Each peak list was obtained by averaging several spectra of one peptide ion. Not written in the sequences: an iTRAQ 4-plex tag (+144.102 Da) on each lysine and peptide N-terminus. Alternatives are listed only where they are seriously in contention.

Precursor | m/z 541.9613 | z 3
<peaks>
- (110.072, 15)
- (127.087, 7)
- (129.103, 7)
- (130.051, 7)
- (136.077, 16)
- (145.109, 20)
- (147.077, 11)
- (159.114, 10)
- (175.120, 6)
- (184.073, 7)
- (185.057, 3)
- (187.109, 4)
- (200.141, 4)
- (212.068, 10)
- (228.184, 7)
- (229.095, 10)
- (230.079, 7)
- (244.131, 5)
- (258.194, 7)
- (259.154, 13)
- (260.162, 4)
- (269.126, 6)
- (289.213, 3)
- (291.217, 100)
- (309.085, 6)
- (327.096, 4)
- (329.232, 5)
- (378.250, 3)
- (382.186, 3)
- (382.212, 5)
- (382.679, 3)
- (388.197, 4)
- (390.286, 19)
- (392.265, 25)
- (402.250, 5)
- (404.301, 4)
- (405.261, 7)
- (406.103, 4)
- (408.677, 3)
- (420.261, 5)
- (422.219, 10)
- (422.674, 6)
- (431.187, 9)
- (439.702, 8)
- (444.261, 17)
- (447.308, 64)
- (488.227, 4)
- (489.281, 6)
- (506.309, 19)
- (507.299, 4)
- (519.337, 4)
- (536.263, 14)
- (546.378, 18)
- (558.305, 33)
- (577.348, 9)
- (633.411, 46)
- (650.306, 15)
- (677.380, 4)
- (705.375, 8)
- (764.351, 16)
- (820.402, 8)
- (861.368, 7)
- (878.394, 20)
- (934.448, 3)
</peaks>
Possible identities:
- NYNNNNISVGVK [0.99]
Calculated monoisotopic mass: 1622.8620 Da
Bonds covered: 11 of 11
Residues the ladder does not order: none
Annotated peaks: 136.077 = immonium Y | 145.109 = whole tag | 159.114 = internal-SV-CO | 187.109 = internal-SV | 229.095 = internal-NN | 244.131 = internal-SVG | 259.154 = b1+ | 260.162 = b1+ isotope | 291.217 = y1+ | 390.286 = y2+ | 422.219 = b2+ | 447.308 = y3+ | 536.263 = b3+ | 546.378 = y4+ | 633.411 = y5+ | 650.306 = b4+ | 764.351 = b5+ | 861.368 = b6-NH3+ | 878.394 = b6+

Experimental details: Sample species: Plasmodium falciparum. Frag. method: HCD.